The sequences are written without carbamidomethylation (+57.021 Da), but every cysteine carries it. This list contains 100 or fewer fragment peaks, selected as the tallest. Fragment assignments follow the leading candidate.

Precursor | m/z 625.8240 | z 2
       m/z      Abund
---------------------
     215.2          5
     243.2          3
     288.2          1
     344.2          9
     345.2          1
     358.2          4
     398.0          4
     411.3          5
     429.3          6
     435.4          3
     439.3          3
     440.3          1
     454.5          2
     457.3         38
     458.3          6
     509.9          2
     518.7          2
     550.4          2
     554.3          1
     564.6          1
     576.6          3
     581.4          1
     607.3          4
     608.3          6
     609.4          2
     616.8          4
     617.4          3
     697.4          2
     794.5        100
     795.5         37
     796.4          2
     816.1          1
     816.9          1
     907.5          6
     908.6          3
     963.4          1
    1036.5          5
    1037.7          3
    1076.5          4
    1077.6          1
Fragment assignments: 288.2 (y2 +VR(me)), 435.4 (y3 +F), 550.4 (y4 +D), 697.4 (y5 +F), 794.5 (y6 +P), 398.0 (y6^2), 907.5 (y7 +L), 1036.5 (y8 +E), 215.2 (b2 +VD), 344.2 (b3 +E), 457.3 (b4 +L), 554.3 (b5 +P), 509.9 (y8-H2O^2), 439.3 (b4-H2O), 429.3 (a4), 616.8 (precursor-H2O^2), 440.3 (b4-H2O isotope), 458.3 (b4 isotope), 795.5 (y6 isotope), 908.6 (y7 isotope), 1037.7 (y8 isotope)
Proposed peptides:
  VDELPFDFVR(me), probability 0.75
Precursor neutral mass: 1249.633 Da

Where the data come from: Proteins were proteolysed with trypsin. Recorded with CID fragmentation (instrument: LTQ Orbitrap Velos). Fragments were measured at unit resolution, so match them within 0.5 m/z.